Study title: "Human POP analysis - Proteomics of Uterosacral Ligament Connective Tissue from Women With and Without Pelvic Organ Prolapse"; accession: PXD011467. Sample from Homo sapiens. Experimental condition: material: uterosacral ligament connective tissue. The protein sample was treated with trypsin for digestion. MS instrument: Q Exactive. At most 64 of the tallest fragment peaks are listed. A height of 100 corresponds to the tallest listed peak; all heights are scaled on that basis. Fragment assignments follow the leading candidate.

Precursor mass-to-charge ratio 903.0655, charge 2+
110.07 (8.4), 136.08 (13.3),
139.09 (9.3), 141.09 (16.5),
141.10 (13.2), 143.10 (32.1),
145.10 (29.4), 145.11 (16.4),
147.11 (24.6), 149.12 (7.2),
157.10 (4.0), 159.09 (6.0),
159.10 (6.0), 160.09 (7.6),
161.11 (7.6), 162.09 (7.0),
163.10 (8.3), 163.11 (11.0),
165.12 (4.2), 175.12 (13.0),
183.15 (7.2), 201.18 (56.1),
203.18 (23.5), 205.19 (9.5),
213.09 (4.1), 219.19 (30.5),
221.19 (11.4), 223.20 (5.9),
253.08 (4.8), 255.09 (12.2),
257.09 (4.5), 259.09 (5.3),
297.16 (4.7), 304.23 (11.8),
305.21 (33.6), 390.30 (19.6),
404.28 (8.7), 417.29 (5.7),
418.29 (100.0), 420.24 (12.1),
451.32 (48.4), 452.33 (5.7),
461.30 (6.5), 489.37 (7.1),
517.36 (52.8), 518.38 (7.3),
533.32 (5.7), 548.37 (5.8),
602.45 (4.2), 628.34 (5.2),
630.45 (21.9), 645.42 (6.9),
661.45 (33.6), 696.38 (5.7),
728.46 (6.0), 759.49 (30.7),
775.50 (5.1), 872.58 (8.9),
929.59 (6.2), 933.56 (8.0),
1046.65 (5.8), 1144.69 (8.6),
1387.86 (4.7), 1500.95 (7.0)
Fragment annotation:
451.32  y1 +K(+304.21)
661.45  y3 +PL
775.50  y4 +N
933.56  y6 +GT
1046.65  y7 +L
1387.86  y10 +VIE
418.29  b1 +(+304.21)-I
517.36  b2 +V
630.45  b3 +I
759.49  b4 +E
872.58  b5 +L
929.59  b6 +G
1144.69  b8 +TN
390.30  a1
489.37  a2
602.45  a3
305.21  whole tag
First choice: (+304.21)-IVIELGTNPLK(+304.21)
P(correct): 0.99
Could also be: none
Modifications: an iTRAQ 8-plex tag on the N-terminus and an iTRAQ 8-plex tag on K11
Chemical formula: C69[13C]14H145N19[15N]2O22
Calculated monoisotopic mass: 1804.1283 Da
Precursor error: -6.6 ppm
Matched intensity: 43%
Bonds covered: 9 of 10
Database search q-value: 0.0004
Protein: Decorin (DCN, P07585)
Observed mass: 1804.116 Da
Termini: one end was not made by the enzyme